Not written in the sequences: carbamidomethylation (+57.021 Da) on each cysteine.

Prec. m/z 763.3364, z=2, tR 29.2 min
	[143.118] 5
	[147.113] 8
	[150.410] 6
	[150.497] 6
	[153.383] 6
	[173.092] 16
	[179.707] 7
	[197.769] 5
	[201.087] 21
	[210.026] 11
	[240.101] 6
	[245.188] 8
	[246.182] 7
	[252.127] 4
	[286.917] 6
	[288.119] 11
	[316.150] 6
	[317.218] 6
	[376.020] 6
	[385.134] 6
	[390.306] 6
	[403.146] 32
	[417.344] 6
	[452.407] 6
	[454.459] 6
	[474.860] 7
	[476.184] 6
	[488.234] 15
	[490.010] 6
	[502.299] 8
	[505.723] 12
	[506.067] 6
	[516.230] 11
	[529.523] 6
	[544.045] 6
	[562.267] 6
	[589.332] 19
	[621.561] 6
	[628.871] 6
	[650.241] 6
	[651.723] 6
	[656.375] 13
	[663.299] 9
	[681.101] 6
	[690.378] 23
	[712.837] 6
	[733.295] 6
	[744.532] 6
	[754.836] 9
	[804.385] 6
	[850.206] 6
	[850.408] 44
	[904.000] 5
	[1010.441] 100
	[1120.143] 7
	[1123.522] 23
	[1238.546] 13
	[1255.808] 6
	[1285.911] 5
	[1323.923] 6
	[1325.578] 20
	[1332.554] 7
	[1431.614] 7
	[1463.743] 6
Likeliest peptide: AESDICCTSANAVK
Confidence in the match: confident
Could also be: none in contention
Elemental formula: C59H100N18O25S2; Calculated mass: 1524.6548 Da; Backbone bonds with an ion: 11 of 13; Source protein: Quinolinate synthase (nadA, Q3ZW59); Taxon: Dehalococcoides mccartyi; Precursor neutral mass: 1524.658 Da
Assigned peaks:
147.113: y1
173.092: a2
201.087: b2
246.182: y2
288.119: b3
316.150: int. SDI
317.218: y3
385.134: b4-18
403.146: b4
476.184: int. SDIC
488.234: a5
502.299: y5
505.723: y9^2+
516.230: b5
562.267: y10^2+
589.332: y6
663.299: y12^2+
690.378: y7
850.408: y8
1010.441: y9
1123.522: y10
1238.546: y11
1325.578: y12

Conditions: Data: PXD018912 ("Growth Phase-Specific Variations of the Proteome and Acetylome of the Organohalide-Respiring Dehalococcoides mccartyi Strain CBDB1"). The material is from Dehalococcoides mccartyi CBDB1. Experimental condition: strain: CBDB1; material: cells; medium: carbonate-buffered synthetic medium with acetate, hydrogen and 1,2,3-trichlorobenzene. The sample was digested using trypsin.